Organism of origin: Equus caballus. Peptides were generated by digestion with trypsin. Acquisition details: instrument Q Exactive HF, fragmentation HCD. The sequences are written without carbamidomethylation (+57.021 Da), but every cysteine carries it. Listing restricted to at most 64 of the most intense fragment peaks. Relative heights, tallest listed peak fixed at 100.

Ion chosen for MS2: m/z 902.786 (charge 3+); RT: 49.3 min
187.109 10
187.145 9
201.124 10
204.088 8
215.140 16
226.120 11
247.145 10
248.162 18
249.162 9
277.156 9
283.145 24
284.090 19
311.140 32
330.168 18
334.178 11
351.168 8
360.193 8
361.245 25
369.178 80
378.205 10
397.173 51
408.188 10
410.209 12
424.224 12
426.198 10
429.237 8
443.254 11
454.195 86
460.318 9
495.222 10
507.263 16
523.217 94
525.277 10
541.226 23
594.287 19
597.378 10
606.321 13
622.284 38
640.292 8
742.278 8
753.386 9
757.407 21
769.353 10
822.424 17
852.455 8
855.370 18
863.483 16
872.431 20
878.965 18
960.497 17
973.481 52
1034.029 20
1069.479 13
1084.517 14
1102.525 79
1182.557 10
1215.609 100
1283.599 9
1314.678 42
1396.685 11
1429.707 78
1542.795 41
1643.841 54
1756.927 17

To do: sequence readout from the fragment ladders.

The neutral mass of the precursor (m/z 902.786, 3+) is 2705.336 Da.

y series | from C-terminus | start H2O + H+ (19.018):
y2 248.162: +229.144 = a gap, perhaps K + T
y3 361.245: +113.083 = L/I
y4 460.318: +99.073 = V
y5 597.378: +137.060 = H
y6 757.407: +160.029 = C(+57.02)
y7 872.431: +115.024 = D
y8 973.481: +101.050 = T
y9 1102.525: +129.044 = E
y10 1215.609: +113.084 = L/I
y11 1314.678: +99.069 = V
y12 1429.707: +115.029 = D
y13 1542.795: +113.088 = L/I
y14 1643.841: +101.046 = T
y15 1756.927: +113.086 = L/I
Subtracting the last y ion from MH+: 949.42 = residues left unassigned

Take a proton (1.007) as the start and read the b series from the N-terminus:
b? 284.090: +283.083 = residues left unassigned
b? 397.173: +113.083 = L/I
b? 454.195: +57.022 = G
b? 541.226: +87.031 = S
b? 640.292: +99.066 = V

Across the two ladders, b 640.292 to the complement of y 1756.927: 310.13 = a gap, perhaps F + Y

Partial sequence: <gap 283.083>LGSV<gap 310.13>LTLDVLETDCHVL<gap 229.144>. I and L are not distinguished.

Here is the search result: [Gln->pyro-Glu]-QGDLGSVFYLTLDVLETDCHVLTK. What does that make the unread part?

[Gln->pyro-Glu]-QGD weighs 283.080, for the gap of 283.083.
FY weighs 310.132, for the gap of 310.13.
TK weighs 229.143, for the gap of 229.144.
Calculated mass 2705.326 Da; observed 2705.336 Da.

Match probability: 0.99
Fragment assignments: 187.109 [SV internal], 187.145 [LT-CO internal], 215.140 [LT internal], 247.145 [VF internal], 248.162 [y2], 249.162 [YL-CO internal], 277.156 [YL internal], 283.145 [FY-CO internal], 284.090 [b3], 311.140 [FY internal], 330.168 [TLD internal], 334.178 [SVF internal], 360.193 [YLT-H2O internal], 361.245 [y3], 369.178 [a4], 378.205 [YLT internal], 397.173 [b4], 410.209 [VFY internal], 424.224 [FYL internal], 426.198 [a5], 429.237 [TLDV internal], 443.254 [LTLD internal], 454.195 [b5], 460.318 [y4], 523.217 [b6-H2O], 525.277 [FYLT internal], 541.226 [b6], 597.378 [y5], 622.284 [b7-H2O], 640.292 [b7], 757.407 [y6], 769.353 [b8-H2O], 822.424 [y14 2+], 872.431 [y7], 878.965 [y15 2+], 960.497 [y16 2+], 973.481 [y8], 1034.029 [y17 2+], 1084.517 [y9-H2O], 1102.525 [y9], 1215.609 [y10], 1314.678 [y11], 1429.707 [y12], 1542.795 [y13], 1643.841 [y14], 1756.927 [y15]